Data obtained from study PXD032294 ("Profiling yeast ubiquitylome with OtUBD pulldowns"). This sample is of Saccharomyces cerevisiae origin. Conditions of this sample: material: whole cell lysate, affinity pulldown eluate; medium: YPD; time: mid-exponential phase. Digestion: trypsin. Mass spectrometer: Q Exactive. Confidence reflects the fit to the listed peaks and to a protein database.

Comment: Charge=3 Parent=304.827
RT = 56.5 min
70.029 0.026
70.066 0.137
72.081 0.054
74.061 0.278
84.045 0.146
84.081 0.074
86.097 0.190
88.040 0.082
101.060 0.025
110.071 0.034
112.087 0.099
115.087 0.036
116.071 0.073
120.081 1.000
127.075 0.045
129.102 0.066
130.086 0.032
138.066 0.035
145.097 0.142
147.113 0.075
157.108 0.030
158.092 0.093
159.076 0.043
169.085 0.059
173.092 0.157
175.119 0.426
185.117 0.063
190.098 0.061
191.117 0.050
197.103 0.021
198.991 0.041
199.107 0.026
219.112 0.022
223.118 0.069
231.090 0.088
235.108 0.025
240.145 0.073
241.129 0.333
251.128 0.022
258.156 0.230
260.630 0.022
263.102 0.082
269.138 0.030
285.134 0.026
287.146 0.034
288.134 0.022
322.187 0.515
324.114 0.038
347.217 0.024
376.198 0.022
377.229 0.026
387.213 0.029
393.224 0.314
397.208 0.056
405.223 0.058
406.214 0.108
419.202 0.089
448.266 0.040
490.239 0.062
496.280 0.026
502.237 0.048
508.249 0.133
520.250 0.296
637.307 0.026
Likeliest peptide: TRFDAFR (99%)
PTMs: none | Chemical formula: C41H61N13O11 | Calculated monoisotopic mass: 911.4613 Da | Matched intensity: 68% | Cleavages seen: 6 of 6 | Species: Saccharomyces cerevisiae | Observed mass: 911.459 Da | Stretches of unproven order: none
What each peak is: {"120.081": "immonium F", "322.187": "y2", "175.119": "y1", "241.129": "b2-NH3", "393.224": "y3", "520.250": "b4", "74.061": "a1", "258.156": "b2", "508.249": "y4", "406.214": "y6(2+)", "112.087": "immonium R-NH3", "158.092": "y1-NH3", "419.202": "internal RFD", "263.102": "internal FD", "88.040": "immonium D", "240.145": "b2-H2O", "490.239": "y4-H2O", "405.223": "b3", "397.208": "y6-H2O(2+)", "502.237": "b4-H2O", "157.108": "y1-H2O", "387.213": "b3-H2O", "377.229": "a3", "637.307": "y5-H2O", "235.108": "internal FD-CO", "260.630": "b4(2+)", "376.198": "y3-NH3", "219.112": "y5(3+)"}